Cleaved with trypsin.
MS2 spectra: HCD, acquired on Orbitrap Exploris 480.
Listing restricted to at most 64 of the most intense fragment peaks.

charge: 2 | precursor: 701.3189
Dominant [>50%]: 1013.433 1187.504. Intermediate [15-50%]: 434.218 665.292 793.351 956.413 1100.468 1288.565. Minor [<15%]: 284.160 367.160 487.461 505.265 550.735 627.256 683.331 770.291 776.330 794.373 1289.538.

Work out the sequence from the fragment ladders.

Precursor: m/z 701.3189; charge: 2+; neutral mass: 1400.623 Da.

In the y series, reading runs from the C-terminus and begins at water plus a proton (19.018):
y(n) 434.218: +415.200 = unidentified residues
y(n) 505.265: +71.047 = A
y(n) 665.292: +160.027 = C(+57.02)
y(n) 793.351: +128.059 = Q
y(n) 956.413: +163.062 = Y
y(n) 1013.433: +57.020 = G
y(n) 1100.468: +87.035 = S
y(n) 1187.504: +87.036 = S
y(n) 1288.565: +101.061 = T
Final y -> MH+: 113.07 = L/I

That gives LTSSGYQC(+57.02)A[415.200 Da]; these steps do not settle the rest. Read L as L or I.

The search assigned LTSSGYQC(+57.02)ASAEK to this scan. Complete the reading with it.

- SAEK: calculated 415.207, observed 415.200
Peptide mass: 1400.624 Da (calculated).

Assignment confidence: 99%
Fragment matches:
  1187.504 y11
  1013.433 y9
  1100.468 y10
  793.351 y7
  665.292 y6
  956.413 y8
  1288.565 y12
  434.218 y4
  284.160 b3-18
  550.735 y10^2
  776.330 y7-17
  505.265 y5